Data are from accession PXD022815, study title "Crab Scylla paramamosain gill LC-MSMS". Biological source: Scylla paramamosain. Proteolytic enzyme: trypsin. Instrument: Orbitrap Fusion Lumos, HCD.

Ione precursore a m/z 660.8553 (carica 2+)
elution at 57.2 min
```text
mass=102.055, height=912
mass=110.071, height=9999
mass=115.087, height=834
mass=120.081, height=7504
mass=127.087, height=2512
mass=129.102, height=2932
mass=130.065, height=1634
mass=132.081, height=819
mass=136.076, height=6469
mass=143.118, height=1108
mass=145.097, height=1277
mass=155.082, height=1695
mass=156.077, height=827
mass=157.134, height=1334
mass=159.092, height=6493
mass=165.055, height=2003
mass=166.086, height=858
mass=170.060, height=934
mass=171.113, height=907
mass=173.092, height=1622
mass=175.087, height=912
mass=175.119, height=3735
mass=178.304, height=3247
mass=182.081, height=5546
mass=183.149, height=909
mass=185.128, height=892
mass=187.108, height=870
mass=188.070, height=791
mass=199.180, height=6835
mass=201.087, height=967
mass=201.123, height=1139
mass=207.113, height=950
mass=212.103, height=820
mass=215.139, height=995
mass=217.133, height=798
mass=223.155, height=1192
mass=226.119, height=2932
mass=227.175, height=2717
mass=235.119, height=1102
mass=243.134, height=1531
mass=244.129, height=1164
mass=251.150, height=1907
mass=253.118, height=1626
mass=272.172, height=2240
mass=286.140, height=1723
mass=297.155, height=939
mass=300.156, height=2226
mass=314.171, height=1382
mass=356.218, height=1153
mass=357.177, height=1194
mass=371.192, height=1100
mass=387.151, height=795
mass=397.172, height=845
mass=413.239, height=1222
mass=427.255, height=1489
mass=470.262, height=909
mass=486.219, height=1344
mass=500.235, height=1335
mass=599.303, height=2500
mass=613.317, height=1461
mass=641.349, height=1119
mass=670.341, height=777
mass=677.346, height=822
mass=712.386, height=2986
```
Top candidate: IIEAVDAIAATAY (prob. 0.99)
Elemental formula: C60H97N13O20
Monoisotopic mass: 1319.6973 Da
Precursor mass error: -0.9 ppm
Share of listed intensity explained: 35%
Bonds covered: 7 of 12
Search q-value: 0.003
Neutral mass: 1319.696 Da
Cleavage: one end was not made by the enzyme
Interpreted peaks: {"y_1": 182.08, "y_2": 253.12, "b_2": 227.18, "b_3": 356.22, "b_4": 427.26, "b_6": 641.35, "b_7": 712.39, "a_2": 199.18, "internal-AAT-H2O": 226.12, "internal-AAT": 244.13, "internal-AVD": 286.14, "internal-EAV": 300.16, "internal-IEA": 314.17, "internal-AVDA": 357.18, "internal-DAIA": 371.19, "internal-IEAV": 413.24, "imm. E": 102.06, "imm. Y": 136.08}